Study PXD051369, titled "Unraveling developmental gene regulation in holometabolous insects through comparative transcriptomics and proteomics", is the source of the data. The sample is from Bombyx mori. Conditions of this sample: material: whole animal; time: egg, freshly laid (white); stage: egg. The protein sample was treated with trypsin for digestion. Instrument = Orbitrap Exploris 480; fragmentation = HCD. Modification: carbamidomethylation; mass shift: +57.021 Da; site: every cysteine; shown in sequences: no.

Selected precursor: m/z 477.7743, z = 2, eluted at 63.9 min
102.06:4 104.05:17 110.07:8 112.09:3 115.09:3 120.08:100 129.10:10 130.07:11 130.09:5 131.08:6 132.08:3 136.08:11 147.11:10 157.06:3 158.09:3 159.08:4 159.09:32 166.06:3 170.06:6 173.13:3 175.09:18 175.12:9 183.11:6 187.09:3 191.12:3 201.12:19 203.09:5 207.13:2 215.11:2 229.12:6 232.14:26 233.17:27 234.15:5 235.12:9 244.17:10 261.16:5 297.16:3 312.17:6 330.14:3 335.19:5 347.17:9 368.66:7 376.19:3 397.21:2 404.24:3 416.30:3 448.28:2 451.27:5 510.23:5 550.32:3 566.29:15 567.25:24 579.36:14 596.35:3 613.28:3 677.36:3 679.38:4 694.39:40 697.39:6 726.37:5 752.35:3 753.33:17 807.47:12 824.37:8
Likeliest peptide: FLDYLKR - favoured / FLDLRYK - outside chance
Neutral mass: 953.534 Da
Marked peaks (top candidate):
102.06 4 unknown
104.05 17 unknown
110.07 8 unknown
112.09 3 imm. R-NH3
115.09 3 unknown
120.08 100 imm. F
129.10 10 unknown
130.07 11 unknown
130.09 5 unknown
131.08 6 unknown
132.08 3 unknown
136.08 11 imm. Y
147.11 10 unknown
157.06 3 unknown
158.09 3 y1-NH3
159.08 4 unknown
159.09 32 unknown
166.06 3 unknown
170.06 6 unknown
173.13 3 unknown
175.09 18 unknown
175.12 9 y1
183.11 6 unknown
187.09 3 unknown
191.12 3 unknown
201.12 19 unknown
203.09 5 unknown
207.13 2 unknown
215.11 2 unknown
229.12 6 unknown
232.14 26 unknown
233.17 27 a2
234.15 5 unknown
235.12 9 unknown
244.17 10 unknown
261.16 5 b2
297.16 3 unknown
312.17 6 unknown
330.14 3 unknown
335.19 5 unknown
347.17 9 unknown
368.66 7 unknown
376.19 3 b3
397.21 2 unknown
404.24 3 y6++
416.30 3 y3
448.28 2 unknown
451.27 5 unknown
510.23 5 unknown
550.32 3 unknown
566.29 15 unknown
567.25 24 unknown
579.36 14 y4
596.35 3 unknown
613.28 3 unknown
677.36 3 y5-NH3
679.38 4 unknown
694.39 40 y5
697.39 6 unknown
726.37 5 unknown
752.35 3 unknown
753.33 17 unknown
807.47 12 y6
824.37 8 unknown